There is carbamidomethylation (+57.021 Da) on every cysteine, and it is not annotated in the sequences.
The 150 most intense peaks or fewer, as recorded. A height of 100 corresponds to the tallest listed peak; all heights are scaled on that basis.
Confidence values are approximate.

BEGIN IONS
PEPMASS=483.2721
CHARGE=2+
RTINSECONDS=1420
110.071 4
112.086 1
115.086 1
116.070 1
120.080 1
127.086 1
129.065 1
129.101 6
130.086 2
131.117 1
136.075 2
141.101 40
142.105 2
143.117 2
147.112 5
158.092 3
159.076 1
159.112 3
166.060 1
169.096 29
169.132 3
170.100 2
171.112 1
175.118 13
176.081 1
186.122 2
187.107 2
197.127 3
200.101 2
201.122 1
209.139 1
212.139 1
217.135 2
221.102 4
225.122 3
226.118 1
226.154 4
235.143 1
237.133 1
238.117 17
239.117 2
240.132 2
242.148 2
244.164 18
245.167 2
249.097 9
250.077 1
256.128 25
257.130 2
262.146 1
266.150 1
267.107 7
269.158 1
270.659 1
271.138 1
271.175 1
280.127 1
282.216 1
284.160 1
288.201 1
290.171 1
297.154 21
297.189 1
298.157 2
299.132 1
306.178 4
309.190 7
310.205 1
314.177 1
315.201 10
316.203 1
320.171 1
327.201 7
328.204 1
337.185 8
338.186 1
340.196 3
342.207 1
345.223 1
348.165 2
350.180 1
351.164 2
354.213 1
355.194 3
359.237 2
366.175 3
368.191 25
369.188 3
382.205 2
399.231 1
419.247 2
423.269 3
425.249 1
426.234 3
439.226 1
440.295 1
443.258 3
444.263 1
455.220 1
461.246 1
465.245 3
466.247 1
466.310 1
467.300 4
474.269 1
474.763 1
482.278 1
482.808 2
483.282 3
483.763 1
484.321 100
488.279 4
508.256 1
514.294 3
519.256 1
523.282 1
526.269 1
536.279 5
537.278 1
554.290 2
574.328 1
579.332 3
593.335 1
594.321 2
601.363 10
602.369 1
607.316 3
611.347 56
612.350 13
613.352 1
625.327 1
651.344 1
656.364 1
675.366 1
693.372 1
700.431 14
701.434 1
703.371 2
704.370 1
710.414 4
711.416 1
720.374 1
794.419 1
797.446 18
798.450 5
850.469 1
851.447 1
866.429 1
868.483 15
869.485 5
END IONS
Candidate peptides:
#1 PASVPAQAPK (0.99)
Mods: none | Theoretical neutral mass: 964.5342 Da | Matched intensity: 57% | Backbone bonds with an ion: 9 of 9 | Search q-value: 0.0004 | Protein match: Large ribosomal subunit protein eL29 (RPL29, P47914) | Location: 140-149 | Precursor neutral mass: 964.530 Da | Cleavage: one end was not made by the enzyme | Order not shown by the fragments: none
Annotated peaks:
| m/z | ion |
|---|---|
| 129.101 | y1-H2O |
| 130.086 | y1-NH3 |
| 141.101 | a2 |
| 142.105 | a2 iso1 |
| 147.112 | y1 |
| 159.076 | int AS |
| 159.112 | int SV-CO |
| 169.096 | b2 |
| 169.132 | int VP-CO |
| 170.100 | b2 iso1 |
| 187.107 | int SV |
| 197.127 | int VP |
| 200.101 | int AQ |
| 226.154 | y2-H2O |
| 238.117 | b3-H2O |
| 244.164 | y2 |
| 245.167 | y2 iso1 |
| 256.128 | b3 |
| 257.130 | b3 iso1 |
| 266.150 | int SVP-H2O |
| 271.138 | int AQA |
| 284.160 | int SVP |
| 297.154 | int PAQ |
| 297.189 | y3-H2O |
| 298.157 | int PAQ iso1 |
| 306.178 | y6++ |
| 315.201 | y3 |
| 316.203 | y3 iso1 |
| 327.201 | a4 |
| 328.204 | a4 iso1 |
| 337.185 | b4-H2O |
| 338.186 | b4-H2O iso1 |
| 355.194 | b4 |
| 368.191 | int PAQA |
| 399.231 | y8++ |
| 425.249 | y4-H2O |
| 426.234 | y4-NH3 |
| 443.258 | y4 |
| 444.263 | y4 iso1 |
| 465.245 | int PAQAP |
| 466.247 | int PAQAP iso1 |
| 474.269 | precursor-H2O++ |
| 474.763 | precursor-NH3++ |
| 514.294 | y5 |
| 523.282 | b6 |
| 594.321 | y6-NH3 |
| 611.347 | y6 |
| 612.350 | y6 iso1 |
| 613.352 | y6 iso2 |
| 651.344 | b7 |
| 710.414 | y7 |
| 711.416 | y7 iso1 |
| 797.446 | y8 |
| 798.450 | y8 iso1 |
| 850.469 | y9-H2O |
| 868.483 | y9 |
| 869.485 | y9 iso1 |

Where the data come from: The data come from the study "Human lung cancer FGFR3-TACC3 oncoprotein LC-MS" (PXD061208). Sample source (organism): Homo sapiens. Sample details: strain: A549; material: cell lysate immunoprecipitate; extract: anti-FLAG immunoprecipitation. The digesting enzyme was trypsin. The measurements used Orbitrap Exploris 480 as the mass spectrometer and HCD for fragmentation.